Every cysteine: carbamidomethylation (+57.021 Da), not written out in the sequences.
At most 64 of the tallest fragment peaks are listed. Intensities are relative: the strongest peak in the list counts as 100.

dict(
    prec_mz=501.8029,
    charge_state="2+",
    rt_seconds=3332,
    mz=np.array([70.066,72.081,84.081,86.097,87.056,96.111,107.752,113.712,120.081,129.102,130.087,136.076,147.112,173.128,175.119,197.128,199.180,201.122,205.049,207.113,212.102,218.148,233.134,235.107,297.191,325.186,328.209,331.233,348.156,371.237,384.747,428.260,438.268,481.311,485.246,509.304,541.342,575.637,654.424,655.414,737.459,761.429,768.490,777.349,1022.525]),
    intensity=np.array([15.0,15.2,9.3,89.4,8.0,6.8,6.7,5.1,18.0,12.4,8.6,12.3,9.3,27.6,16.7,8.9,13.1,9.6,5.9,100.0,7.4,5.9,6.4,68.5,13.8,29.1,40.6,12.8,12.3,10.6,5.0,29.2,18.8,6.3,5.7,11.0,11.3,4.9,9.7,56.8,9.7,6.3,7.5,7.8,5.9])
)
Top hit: SFLPGGIIAK
P(correct): 98%
Other candidates: none close
Elemental formula: C48H79N11O12 | Theoretical neutral mass: 1001.5910 Da | Intensity explained: 67% | Backbone bonds with an ion: 5 of 9 | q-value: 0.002 | Protein match: NmrA-like domain-containing protein (ASPBRDRAFT_436159, A0A1L9U2R2) | Residues: 266-275 | Measured neutral mass: 1001.591 Da
Annotation: 147.112 (y1+) | 218.148 (y2+) | 331.233 (y3+) | 655.414 (y7+) | 328.209 (y7++) | 768.490 (y8+) | 384.747 (y8++) | 235.107 (b2+) | 129.102 (y1-H2O+) | 130.087 (y1-NH3+) | 201.122 (y2-NH3+) | 207.113 (a2+) | 212.102 (internal-PGG) | 325.186 (internal-LPGG) | 438.268 (internal-PGGII) | 509.304 (internal-PGGIIA) | 70.066 (immonium P) | 84.081 (immonium K-NH3) | 86.097 (immonium L/I) | 120.081 (immonium F)

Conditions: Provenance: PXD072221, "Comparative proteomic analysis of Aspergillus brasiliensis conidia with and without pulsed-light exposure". The sample originates from Aspergillus brasiliensis CBS 101740. Experimental condition: strain: CBS 101740; material: conidia; treatment: pulsed light; dose: 1.24 J/cm2. Digestion protease: trypsin. Tandem mass spectra were obtained on Q Exactive HF.